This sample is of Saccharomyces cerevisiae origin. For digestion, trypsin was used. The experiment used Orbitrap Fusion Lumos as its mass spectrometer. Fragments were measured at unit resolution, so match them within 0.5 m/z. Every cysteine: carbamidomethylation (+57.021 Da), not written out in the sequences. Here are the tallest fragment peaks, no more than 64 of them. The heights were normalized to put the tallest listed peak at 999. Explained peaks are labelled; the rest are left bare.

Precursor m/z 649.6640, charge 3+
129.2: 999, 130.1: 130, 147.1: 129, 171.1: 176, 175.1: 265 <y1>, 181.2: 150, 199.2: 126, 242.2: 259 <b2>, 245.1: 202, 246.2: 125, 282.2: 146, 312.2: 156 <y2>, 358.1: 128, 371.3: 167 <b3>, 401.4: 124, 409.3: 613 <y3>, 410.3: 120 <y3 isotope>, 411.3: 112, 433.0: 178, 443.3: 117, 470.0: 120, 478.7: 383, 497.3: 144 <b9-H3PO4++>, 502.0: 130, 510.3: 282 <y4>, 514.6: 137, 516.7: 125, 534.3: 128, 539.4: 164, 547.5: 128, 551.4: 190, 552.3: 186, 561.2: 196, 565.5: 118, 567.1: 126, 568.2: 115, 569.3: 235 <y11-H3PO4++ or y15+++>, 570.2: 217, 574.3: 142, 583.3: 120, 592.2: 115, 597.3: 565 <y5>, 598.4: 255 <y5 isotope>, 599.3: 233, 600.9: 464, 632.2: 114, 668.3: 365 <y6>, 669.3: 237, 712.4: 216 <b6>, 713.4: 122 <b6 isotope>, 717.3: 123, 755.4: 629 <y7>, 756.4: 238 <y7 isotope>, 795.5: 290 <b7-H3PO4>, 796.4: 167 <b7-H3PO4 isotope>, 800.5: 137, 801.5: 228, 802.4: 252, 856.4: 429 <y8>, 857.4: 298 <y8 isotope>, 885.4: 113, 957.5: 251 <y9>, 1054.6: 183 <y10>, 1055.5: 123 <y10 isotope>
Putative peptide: LKEEVLT(ph)PTTSASTPHR (strong, 90%) or LKEEVLTPT(ph)TSASTPHR (very weak, 10%)
Too few site-determining ions to place the modification firmly.
Precursor mass error: +9.8 ppm
Matched intensity: 46%
Bonds covered: 13 of 16
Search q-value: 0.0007
Protein match: Low affinity vacuolar monovalent cation/H(+) antiporter (VNX1, P42839)
Residues: 20-36
Measured neutral mass: 1945.970 Da
Residues whose order the peaks leave open: L1-K2, E4-L6